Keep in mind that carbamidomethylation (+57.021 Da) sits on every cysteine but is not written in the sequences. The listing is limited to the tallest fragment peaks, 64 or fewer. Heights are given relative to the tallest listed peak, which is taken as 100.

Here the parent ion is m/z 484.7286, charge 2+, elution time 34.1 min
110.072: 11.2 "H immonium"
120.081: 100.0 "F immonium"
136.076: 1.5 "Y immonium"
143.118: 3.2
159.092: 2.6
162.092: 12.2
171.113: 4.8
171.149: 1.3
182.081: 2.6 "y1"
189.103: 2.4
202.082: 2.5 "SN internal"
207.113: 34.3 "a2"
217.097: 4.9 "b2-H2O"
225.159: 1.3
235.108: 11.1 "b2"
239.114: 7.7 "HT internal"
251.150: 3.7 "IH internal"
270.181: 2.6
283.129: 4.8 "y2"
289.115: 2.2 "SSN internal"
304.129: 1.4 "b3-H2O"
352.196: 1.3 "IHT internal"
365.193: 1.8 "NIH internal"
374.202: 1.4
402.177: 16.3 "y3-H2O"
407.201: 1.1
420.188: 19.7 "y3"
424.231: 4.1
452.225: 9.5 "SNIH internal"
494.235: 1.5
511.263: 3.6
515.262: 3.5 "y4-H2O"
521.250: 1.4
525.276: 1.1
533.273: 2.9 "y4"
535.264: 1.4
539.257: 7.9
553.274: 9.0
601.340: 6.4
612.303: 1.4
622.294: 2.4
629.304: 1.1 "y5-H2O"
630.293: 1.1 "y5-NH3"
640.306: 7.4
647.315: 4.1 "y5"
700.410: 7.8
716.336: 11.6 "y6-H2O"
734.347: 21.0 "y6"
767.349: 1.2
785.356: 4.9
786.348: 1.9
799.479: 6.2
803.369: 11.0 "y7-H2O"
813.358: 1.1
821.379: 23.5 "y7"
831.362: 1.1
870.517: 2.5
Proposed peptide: FSSNIHTY (very strong)
Calculated mass: 967.4399 Da | Precursor mass error: +2.8 ppm | Bond coverage: 7 of 7 | Source protein: Spermatogenesis-associated serine-rich protein 1 (SPATS1, Q496A3) | Residues: 151-158 | Organism: Homo sapiens | Measured neutral mass: 967.443 Da | Order not shown by the fragments: none

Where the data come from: The sample was obtained from Homo sapiens. Peptides were fragmented with HCD.